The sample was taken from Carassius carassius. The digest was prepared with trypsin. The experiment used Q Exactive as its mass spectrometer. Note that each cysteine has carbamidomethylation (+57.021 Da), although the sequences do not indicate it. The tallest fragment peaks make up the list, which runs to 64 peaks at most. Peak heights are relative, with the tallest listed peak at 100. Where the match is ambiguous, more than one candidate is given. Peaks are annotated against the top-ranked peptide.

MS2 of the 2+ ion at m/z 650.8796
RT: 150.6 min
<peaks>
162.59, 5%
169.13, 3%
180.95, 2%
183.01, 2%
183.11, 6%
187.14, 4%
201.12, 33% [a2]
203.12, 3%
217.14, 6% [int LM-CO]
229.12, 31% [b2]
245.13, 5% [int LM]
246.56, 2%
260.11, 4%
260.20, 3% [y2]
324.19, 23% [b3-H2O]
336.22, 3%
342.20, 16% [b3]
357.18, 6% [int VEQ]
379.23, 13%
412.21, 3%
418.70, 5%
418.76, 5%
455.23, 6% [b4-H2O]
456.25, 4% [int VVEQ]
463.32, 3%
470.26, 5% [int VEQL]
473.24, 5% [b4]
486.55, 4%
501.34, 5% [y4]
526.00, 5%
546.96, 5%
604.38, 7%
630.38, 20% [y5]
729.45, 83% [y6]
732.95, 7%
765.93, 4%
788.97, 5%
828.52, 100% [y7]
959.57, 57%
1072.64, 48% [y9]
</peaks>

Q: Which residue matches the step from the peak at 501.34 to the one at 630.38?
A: The spacing of 129.04 matches glutamate (E), whose residue mass is 129.04.

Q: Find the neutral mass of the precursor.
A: Subtract 1.00728 from the m/z and multiply the result by 2: 1299.745 Da.

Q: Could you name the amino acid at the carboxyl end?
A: Lysine (K)

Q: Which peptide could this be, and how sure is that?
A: EVLMVVEQLLK - high

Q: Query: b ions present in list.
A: b2, b3 and b4.

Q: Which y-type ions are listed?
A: y2, y4, y5, y6, y7 and y9.

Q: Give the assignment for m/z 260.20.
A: At m/z 260.20: y2, corresponding to the last 2 residues (LK), charge 1+.

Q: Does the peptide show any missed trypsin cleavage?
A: None were missed.